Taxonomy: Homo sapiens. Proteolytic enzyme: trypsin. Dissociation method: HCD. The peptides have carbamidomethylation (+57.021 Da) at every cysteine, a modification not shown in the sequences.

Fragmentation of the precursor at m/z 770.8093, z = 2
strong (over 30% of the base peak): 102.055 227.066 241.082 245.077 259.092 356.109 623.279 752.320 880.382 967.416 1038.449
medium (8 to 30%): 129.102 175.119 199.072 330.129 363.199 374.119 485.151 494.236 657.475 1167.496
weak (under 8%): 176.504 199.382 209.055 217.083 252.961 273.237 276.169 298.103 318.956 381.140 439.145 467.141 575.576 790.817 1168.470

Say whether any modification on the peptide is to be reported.
No modifications to list.

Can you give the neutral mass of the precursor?
1539.604 Da, i.e. (m/z − 1.00728) × 2.

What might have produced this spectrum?
EDEEASQEEMSTR
Certainty: 99%

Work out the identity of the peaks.
y1 = 175.119; y2 = 276.169; y3 = 363.199; y4 = 494.236; y5 = 623.279; y6 = 752.320; y7 = 880.382; y8 = 967.416; y9 = 1038.449; y10 = 1167.496; b2 = 245.077; b3 = 374.119; b2-H2O = 227.066; b3-H2O = 356.109; b4-H2O = 485.151; a1 = 102.055; a2 = 217.083; EE-H2O internal = 241.082; EE internal = 259.092; EEA internal = 330.129

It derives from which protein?
Sestrin-3 (SESN3, P58005), residues 277 to 289.

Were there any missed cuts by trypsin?
There are none.

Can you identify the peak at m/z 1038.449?
The peak at m/z 1038.449 belongs to y9, i.e. the last 9 residues (ASQEEMSTR), charge 1+.

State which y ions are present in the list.
y1, y2, y3, y4, y5, y6, y7, y8, y9 and y10.